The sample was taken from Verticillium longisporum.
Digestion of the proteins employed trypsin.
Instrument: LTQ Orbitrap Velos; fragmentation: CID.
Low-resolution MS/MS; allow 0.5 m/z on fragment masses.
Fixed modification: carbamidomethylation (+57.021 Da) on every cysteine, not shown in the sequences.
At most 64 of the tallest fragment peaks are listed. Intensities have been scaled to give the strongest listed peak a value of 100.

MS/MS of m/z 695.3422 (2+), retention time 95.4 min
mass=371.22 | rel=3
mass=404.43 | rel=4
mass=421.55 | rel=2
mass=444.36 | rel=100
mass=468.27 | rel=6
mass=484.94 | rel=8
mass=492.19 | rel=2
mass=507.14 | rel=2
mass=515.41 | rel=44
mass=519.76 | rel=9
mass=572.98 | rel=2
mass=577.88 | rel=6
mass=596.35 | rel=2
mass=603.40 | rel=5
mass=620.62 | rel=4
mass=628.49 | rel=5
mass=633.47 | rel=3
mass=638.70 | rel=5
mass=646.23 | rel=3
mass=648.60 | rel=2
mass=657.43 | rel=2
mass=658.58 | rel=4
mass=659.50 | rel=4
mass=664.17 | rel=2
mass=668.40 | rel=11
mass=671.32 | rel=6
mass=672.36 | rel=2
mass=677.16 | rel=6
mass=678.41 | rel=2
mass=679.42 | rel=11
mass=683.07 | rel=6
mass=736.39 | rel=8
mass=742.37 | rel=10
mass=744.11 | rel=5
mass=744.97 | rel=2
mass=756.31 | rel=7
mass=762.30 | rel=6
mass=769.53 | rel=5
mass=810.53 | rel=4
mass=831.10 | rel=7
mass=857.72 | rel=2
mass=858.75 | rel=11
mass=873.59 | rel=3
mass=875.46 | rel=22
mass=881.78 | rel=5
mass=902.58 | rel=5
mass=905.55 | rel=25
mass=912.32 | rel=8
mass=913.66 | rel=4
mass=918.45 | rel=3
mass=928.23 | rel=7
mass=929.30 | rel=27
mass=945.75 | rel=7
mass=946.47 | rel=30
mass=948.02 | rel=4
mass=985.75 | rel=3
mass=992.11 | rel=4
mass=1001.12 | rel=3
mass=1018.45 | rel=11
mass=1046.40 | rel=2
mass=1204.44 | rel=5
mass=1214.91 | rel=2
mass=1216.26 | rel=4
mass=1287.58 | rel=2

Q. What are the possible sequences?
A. ANADLYNLAPGDR
Est. probability: 99%
Also possible: -

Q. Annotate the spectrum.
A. 444.36 y4, 515.41 y5, 628.49 y6, 742.37 y7, 905.55 y8, 1018.45 y9, 762.30 b7, 875.46 b8, 946.47 b9, 468.27 b5-NH3, 929.30 b9-NH3

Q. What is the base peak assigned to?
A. The ion y4 accounts for m/z 444.36: the last 4 residues (PGDR), charge 1+.

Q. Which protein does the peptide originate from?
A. SGNH hydrolase-type esterase domain-containing protein (BN1708_006156, A0A0G4MHR8), residues 211 to 223; it is shared, with other genes numbering 4.

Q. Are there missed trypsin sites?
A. The peptide contains none.

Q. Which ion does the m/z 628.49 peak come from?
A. That peak, m/z 628.49, is y6: the last 6 residues (LAPGDR), charge 1+.